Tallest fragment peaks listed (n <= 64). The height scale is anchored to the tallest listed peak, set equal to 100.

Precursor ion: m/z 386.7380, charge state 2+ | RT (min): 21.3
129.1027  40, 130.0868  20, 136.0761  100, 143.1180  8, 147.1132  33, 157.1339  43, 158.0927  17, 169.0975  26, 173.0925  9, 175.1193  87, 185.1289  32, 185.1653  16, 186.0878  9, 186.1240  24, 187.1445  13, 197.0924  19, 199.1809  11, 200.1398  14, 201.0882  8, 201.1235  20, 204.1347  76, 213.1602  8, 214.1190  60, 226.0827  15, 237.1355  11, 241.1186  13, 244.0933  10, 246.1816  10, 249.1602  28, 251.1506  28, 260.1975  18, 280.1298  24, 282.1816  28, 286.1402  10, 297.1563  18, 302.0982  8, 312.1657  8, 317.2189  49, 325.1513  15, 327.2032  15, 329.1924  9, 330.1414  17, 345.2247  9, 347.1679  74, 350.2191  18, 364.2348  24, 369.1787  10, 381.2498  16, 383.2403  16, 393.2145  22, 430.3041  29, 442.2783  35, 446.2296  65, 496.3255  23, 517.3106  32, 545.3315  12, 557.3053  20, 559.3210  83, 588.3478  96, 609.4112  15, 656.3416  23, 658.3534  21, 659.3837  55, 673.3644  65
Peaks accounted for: 175.12 (y1 +R); 345.22 (y3 +LG); 517.31 (y5 +AT); 588.35 (y6 +A); 659.38 (y7 +A); 185.13 (b2 +LA); 327.20 (b4 +AA); 158.09 (y1-NH3); 157.13 (a2); 214.12 (internal-AAA)
Proposed peptide: LAAATLGR, 0.85 or LAAQTIR, 0.15
Modifications: none
Elemental formula: C33H61N11O10
Calculated monoisotopic mass: 771.4603 Da
Precursor mass error: +1.5 ppm
Bond coverage: 6 of 7

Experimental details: organism=Moorella thermoacetica ATCC 39073. The protease here was trypsin. How were the spectra acquired? On Orbitrap Fusion Lumos, using HCD.